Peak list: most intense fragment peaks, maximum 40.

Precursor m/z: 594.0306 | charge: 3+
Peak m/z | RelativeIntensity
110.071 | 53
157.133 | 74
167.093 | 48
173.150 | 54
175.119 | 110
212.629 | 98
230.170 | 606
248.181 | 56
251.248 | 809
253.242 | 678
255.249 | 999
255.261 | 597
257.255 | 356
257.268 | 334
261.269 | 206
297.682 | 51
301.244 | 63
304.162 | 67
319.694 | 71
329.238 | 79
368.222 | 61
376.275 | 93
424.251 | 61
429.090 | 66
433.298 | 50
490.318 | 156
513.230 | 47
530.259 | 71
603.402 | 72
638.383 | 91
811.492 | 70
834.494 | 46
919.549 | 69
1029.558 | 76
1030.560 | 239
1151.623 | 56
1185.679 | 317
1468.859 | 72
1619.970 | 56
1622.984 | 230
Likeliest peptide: (+229.16)-H(+57.02)LTPVTLELGGK(+229.16) 40%; or other 60%
Peak labels:
110.071  imm(H)
212.629  b1²⁺
230.170  tag ion
319.694  b3²⁺
368.222  b4²⁺
376.275  y1
424.251  b1
433.298  y2
490.318  y3
603.402  y4
638.383  b3

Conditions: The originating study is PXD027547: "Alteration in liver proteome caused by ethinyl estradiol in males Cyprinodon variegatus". The analysed material came from Cyprinodon variegatus. Sample details: run type: fraction series; material: liver; sex: male; TMT mix: 5 ethinyl estradiol 100 ng/L pools and 5 solvent control (DMSO) pools; time: 7 days exposure. Enzymatic digestion was performed using trypsin. The measurements were made on LTQ Orbitrap Elite.